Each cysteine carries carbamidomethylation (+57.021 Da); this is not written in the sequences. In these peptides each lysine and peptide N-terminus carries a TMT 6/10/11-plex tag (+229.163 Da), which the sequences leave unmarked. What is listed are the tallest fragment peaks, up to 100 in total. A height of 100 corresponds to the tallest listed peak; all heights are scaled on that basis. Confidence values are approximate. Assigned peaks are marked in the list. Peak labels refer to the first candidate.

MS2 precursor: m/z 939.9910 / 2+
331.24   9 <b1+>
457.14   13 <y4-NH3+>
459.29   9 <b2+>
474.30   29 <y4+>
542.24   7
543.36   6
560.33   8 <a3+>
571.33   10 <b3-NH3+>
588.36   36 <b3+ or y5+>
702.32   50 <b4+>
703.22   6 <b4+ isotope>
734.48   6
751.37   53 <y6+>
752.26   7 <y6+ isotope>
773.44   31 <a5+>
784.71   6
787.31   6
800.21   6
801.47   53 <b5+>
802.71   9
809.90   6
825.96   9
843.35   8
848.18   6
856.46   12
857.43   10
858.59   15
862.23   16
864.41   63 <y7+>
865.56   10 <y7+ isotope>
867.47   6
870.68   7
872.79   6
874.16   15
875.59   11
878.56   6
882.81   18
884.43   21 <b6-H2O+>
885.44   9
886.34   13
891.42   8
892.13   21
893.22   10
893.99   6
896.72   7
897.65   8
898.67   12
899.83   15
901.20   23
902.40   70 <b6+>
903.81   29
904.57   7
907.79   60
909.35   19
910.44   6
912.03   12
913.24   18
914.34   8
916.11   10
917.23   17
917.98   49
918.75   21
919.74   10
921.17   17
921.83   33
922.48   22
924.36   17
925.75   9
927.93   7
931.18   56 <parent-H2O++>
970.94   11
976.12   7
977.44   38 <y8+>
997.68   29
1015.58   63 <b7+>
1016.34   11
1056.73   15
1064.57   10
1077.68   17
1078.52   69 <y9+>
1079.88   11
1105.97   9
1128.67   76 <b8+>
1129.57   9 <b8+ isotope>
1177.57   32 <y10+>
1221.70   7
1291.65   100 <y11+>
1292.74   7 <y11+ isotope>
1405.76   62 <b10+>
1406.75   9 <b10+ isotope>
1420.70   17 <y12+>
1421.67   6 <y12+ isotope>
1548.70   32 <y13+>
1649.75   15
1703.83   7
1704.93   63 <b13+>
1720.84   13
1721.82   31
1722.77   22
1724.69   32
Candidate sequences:
#1 TQENVTLIYNPSDR	0.99
PTMs: only the fixed ones
Molecular formula: C78[13C]4H132N21[15N]O28
Monoisotopic mass: 1877.9686 Da
Mass error: -0.6 ppm
Backbone bonds with an ion: 10 of 13
Protein: Centrosomal protein of 192 kDa (CEP192, Q8TEP8)
Position in protein: 1957-1970

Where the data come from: Sample species: Homo sapiens. Recorded for this sample: fraction: 18. The digestion used trypsin. Note that the data were acquired on Orbitrap Fusion Lumos with CID fragmentation. Expect fragment mass errors of up to 0.5 m/z.